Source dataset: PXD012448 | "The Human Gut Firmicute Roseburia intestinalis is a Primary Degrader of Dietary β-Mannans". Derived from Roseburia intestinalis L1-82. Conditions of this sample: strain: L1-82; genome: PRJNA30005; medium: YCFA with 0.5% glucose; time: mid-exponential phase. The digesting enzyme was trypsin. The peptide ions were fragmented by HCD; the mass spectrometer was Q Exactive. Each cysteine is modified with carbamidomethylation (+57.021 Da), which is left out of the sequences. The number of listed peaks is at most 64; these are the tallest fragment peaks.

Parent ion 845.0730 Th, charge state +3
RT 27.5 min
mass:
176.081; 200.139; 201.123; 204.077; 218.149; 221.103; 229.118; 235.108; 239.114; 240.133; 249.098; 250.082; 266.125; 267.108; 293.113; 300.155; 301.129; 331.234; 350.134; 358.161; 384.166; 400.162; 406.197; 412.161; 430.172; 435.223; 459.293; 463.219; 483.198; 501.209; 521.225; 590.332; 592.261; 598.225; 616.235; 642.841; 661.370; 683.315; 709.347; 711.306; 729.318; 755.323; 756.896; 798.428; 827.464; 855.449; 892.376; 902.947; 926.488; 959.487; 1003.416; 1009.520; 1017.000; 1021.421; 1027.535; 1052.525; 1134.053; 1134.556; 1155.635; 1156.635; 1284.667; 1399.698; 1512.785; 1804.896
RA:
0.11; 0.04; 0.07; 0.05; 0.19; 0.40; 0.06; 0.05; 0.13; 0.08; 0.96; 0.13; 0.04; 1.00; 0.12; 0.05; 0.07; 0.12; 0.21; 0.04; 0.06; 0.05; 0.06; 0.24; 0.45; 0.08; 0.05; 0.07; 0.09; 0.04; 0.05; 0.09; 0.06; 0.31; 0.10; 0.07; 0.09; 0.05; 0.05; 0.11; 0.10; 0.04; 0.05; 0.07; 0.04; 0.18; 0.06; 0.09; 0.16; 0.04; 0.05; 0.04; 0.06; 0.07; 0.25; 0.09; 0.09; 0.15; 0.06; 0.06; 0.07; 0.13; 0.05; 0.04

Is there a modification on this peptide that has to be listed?
No, none to report.

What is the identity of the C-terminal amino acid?
K = lysine.

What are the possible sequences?
1. EHYADIYEIDEKTAGHAMQLAK (99%)

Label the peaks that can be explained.
200.139 = y2-H2O | 201.123 = y2-NH3 | 218.149 = y2 | 229.118 = int DI | 235.108 = int YA | 239.114 = a2 | 249.098 = b2-H2O | 266.125 = int AGH | 267.108 = b2 | 293.113 = int YE | 300.155 = int ADI | 301.129 = int HY | 331.234 = y3 | 350.134 = int YAD | 358.161 = int EID | 406.197 = int IYE | 412.161 = b3-H2O | 430.172 = b3 | 459.293 = y4 | 463.219 = int YADI | 483.198 = b4-H2O | 501.209 = b4 | 521.225 = int DIYE | 590.332 = y5 | 598.225 = b5-H2O | 616.235 = b5 | 642.841 = y12++ | 661.370 = y6 | 711.306 = b6-H2O | 729.318 = b6 | 756.896 = y14++ | 798.428 = y7 | 855.449 = y8 | 892.376 = b7 | 902.947 = y16++ | 926.488 = y9 | 959.487 = y17++ | 1003.416 = b8-H2O | 1009.520 = y10-H2O | 1017.000 = y18++ | 1021.421 = b8 | 1027.535 = y10 | 1052.525 = y19++ | 1134.053 = y20++ | 1134.556 = y20++ isotope | 1155.635 = y11 | 1156.635 = y11 isotope | 1284.667 = y12 | 1399.698 = y13 | 1512.785 = y14 | 1804.896 = y16